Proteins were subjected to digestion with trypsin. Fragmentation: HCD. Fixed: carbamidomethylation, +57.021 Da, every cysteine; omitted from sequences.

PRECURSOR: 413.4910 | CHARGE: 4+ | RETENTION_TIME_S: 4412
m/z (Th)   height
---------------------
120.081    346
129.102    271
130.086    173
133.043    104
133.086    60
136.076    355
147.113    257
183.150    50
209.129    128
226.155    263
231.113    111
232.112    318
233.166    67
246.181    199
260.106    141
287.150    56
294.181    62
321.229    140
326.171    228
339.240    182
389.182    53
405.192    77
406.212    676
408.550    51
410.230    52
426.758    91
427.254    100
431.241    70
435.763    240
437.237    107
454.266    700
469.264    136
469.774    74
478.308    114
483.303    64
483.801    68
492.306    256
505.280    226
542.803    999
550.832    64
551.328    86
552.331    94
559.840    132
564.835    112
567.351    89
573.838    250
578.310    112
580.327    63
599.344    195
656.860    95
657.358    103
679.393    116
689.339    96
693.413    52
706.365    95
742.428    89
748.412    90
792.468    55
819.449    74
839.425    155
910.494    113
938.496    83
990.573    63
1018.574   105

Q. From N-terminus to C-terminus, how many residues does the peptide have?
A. Residues: 13.

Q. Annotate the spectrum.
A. 542.803 -> y8^2+; 454.266 -> b4; 406.212 -> y3; 136.076 -> immonium Y; 120.081 -> immonium F; 232.112 -> internal VC-CO; 129.102 -> y1-H2O; 226.155 -> b2; 147.113 -> y1; 492.306 -> b8^2+; 573.838 -> b9^2+; 435.763 -> b7^2+; 326.171 -> internal PLD; 505.280 -> y4; 246.181 -> y2; 599.344 -> y9^2+; 339.240 -> b3; 130.086 -> y1-NH3; 260.106 -> internal VC; 321.229 -> b3-H2O; 469.264 -> y7^2+; 209.129 -> b2-NH3; 564.835 -> b9-H2O^2+; 437.237 -> b4-NH3; 133.043 -> immonium C(cam); 657.358 -> y10^2+ isotope; 427.254 -> b7-NH3^2+; 656.860 -> y10^2+; 426.758 -> b7-H2O^2+; 567.351 -> b5; 742.428 -> internal PLDLFR; 483.801 -> b8-H2O^2+ isotope; 483.303 -> b8-H2O^2+; 580.327 -> internal FRLY; 389.182 -> y3-NH3

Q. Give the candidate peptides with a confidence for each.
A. KPLDLFRLYVCVK 0.99

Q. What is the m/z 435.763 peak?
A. The annotation at m/z 435.763 is b7^2+, which stands for the first 7 residues (KPLDLFR), charge 2+.

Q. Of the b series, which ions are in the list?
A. b2, b3, b4, b5, b7, b8 and b9.